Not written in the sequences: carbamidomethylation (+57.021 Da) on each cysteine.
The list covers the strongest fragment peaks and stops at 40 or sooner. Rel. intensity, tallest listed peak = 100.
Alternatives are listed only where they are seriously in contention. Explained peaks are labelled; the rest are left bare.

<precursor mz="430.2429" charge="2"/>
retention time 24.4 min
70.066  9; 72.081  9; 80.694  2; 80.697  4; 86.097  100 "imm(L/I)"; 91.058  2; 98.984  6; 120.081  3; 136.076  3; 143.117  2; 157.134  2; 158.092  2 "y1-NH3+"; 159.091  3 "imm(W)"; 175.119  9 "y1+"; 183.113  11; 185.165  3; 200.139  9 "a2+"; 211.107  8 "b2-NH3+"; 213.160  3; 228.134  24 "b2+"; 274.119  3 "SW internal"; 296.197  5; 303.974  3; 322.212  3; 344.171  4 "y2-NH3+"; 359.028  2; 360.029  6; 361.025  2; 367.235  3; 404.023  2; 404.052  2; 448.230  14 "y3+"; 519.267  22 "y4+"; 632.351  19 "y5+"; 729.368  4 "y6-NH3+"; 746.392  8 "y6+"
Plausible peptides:
  LNLASWR: 0.65
  LNLSAWR: 0.30
The fragments do not clearly separate these candidates.
Measured neutral mass: 858.471 Da

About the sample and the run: The sample was prepared from Homo sapiens. The sample: material: neutrophil extracellular trap proteins (nuclease-released); treatment: PMA (phorbol 12-myristate 13-acetate); dose: 50 nM; time: 4 h stimulation; medium: RPMI 1640 with 2% human AB serum. The protease used was trypsin. MS/MS acquired on Q Exactive.